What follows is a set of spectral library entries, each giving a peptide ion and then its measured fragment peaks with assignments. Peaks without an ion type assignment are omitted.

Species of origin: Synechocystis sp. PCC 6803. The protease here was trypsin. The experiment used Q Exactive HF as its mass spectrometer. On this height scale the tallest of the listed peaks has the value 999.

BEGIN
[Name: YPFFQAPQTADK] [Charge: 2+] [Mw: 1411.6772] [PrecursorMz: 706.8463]
120.081=549 immonium F
136.076=463 immonium Y
147.113=152 y1
217.134=378 int. PF-CO
233.129=543 a2
245.129=510 int. PF
261.124=489 b2
262.140=104 y2
392.199=165 int. PFF
408.191=128 b3
434.225=107 y4
513.228=92 int. PQTAD
520.256=140 int. PFFQ
545.251=94 y5-NH3
591.294=177 int. PFFQA
625.314=420 y11²⁺
659.336=999 y6
697.843=98 precursor-H2O²⁺
730.375=628 y7
841.402=172 y8-NH3
858.430=483 y8
1005.501=802 y9
1152.567=693 y10
END
Confidence: near certain

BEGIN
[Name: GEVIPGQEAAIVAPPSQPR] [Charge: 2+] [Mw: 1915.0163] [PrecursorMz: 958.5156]
175.119=49 y1
187.071=257 b2
258.145=144 a3
272.172=63 y2
283.140=188 int. PGQ
286.139=920 b3
371.229=66 a4
399.224=67 b4
412.183=223 int. PGQE
483.219=130 int. PGQEA
487.262=16 y4
554.257=253 int. PGQEAA
584.315=53 y5
750.898=38 y15-NH3²⁺
752.405=551 y7
759.407=263 y15²⁺
815.948=51 y16²⁺
816.449=61 y16²⁺ isotope
851.473=503 y8
952.475=62 b10
964.557=283 y9
1035.594=239 y10
1065.558=38 b11
1106.633=186 y11
1164.624=15 b12
1235.671=174 b13
1420.746=49 y14
1517.807=999 y15
END
Confidence: near certain

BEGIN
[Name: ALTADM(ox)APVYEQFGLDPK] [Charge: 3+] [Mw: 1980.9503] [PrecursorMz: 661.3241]
101.071=61 immonium Q
101.108=17 immonium K
102.055=95 immonium E
120.081=177 immonium F
129.102=90 y1-H2O
130.087=16 y1-NH3
136.076=649 immonium Y
147.113=85 y1
157.134=313 a2
169.133=118 int. PV-CO
185.128=155 b2
197.129=58 int. PV
226.155=108 y2-H2O
240.098=71 int. EQ-H2O
244.165=999 y2
258.108=24 int. EQ
263.070=44 int. DM(ox)
265.119=89 int. YE-CO
268.166=43 b3-H2O
286.176=44 b3
288.119=21 int. TAD
293.113=139 int. YE
334.106=85 int. ADM(ox)
339.202=20 b4-H2O
359.193=86 y3
405.143=36 int. ADM(ox)A
421.173=63 int. YEQ
433.208=88 int. FGLD
454.229=16 b5-H2O
489.233=49 int. PVYE
529.298=212 y5
601.267=75 b6-H2O
617.292=48 int. PVYEQ
619.274=40 b6
626.315=24 b7-CH4SO
672.303=168 b7-H2O
676.367=230 y6
690.314=194 b7
786.411=19 y7-H2O
787.402=74 y7-NH3
804.425=127 y7
822.437=20 b9-CH4SO
868.422=75 b9-H2O
886.433=129 b9
933.471=104 y8
1049.495=89 b10
1096.528=104 y9
1292.654=81 y11
END
Confidence: near certain

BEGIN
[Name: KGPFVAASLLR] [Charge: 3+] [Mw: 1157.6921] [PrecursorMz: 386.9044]
115.087=132 int. AA-CO
120.081=141 immonium F
143.082=61 int. AA
155.082=53 int. GP
159.077=38 int. AS
175.119=374 y1
186.124=31 b2
217.133=93 int. PF-CO
245.128=173 int. PF
271.176=143 y2-NH3
288.203=377 y2
302.150=132 int. GPF
344.196=135 int. PFV
384.260=31 y3-NH3
401.219=188 int. GPFV
401.287=289 y3
402.249=37 a4
413.218=40 b4-NH3
430.244=690 b4
488.319=999 y4
501.320=159 a5
529.313=474 b5
541.346=160 y5-H2O
559.356=773 y5
572.354=54 a6
600.349=323 b6
612.382=178 y6-H2O
630.394=536 y6
671.389=36 b7
END
Confidence: near certain